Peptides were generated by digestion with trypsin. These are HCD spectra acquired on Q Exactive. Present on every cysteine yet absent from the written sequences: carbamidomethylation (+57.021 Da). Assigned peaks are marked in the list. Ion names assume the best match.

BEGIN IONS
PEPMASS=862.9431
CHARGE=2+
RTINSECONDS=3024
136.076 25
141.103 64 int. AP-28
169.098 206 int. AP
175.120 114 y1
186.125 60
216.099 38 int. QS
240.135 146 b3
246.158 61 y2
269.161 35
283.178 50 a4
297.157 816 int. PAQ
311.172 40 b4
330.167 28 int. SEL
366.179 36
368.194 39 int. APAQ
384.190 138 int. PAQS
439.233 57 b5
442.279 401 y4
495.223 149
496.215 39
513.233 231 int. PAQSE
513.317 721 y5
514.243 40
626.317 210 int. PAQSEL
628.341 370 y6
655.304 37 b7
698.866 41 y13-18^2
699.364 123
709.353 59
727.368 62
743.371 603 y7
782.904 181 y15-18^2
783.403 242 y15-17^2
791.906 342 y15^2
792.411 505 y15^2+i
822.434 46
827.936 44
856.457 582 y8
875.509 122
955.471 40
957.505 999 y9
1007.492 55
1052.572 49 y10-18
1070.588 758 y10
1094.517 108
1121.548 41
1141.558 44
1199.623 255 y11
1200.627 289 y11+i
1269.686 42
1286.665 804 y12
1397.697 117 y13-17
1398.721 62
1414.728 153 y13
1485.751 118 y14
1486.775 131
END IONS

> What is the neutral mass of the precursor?
The neutral mass is 1723.872 Da, from (m/z − 1.00728) × 2.

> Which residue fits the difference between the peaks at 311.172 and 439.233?
The match is glutamine (Q): gap 128.061, residue mass 128.059.

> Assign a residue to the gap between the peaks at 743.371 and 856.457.
Here the gap is 113.086, a match for leucine or isoleucine (L/I) with its residue mass of 113.084.

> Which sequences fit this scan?
* AAPAQSELTLDDAPVAR | secure, 99%

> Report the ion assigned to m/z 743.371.
It is y7 at m/z 743.371: the last 7 residues (DDAPVAR), charge 1+.

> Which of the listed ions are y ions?
y1, y2, y4, y5, y6, y7, y8, y9, y10, y11, y12, y13, y14 and y15.

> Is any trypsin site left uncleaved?
There are none.

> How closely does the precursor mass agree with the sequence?
Taking 862.9443 as the calculated m/z, the error equals -1.4 ppm.